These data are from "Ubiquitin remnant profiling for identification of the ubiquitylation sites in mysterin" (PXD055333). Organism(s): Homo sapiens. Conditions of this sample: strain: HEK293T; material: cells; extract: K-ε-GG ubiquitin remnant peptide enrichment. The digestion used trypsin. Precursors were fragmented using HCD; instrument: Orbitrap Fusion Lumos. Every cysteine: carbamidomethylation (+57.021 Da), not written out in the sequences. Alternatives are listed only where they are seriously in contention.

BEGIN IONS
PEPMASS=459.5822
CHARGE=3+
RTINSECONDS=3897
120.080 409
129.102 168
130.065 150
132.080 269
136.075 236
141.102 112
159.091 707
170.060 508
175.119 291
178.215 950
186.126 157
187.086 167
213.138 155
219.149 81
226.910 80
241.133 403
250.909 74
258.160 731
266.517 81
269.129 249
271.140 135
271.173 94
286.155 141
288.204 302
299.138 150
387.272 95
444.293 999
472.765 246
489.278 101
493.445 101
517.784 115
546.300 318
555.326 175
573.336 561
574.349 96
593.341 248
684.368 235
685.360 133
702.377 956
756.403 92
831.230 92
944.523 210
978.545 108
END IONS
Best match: WVFK[+114.0429]EEGVLR
Chance of being right: 99%
Other candidates: none close
Modified residues: a diglycine remnant of ubiquitin on K4; Molecular formula: C64H97N17O17; Precursor error: -0.0 ppm; Taxon: Homo sapiens; Order taken from the database: W1-V2
Assignments:
mz,ion
120.080,Imm-F
159.091,Imm-W
175.119,y(1)+
258.160,a(2)+
271.173,y(2)-NH3+
286.155,b(2)+
288.204,y(2)+
387.272,y(3)+
444.293,y(4)+
472.765,y(7)++
546.300,y(8)++
555.326,y(5)-H2O+
573.336,y(5)+
684.368,y(6)-H2O+
685.360,y(6)-NH3+
702.377,y(6)+
944.523,y(7)+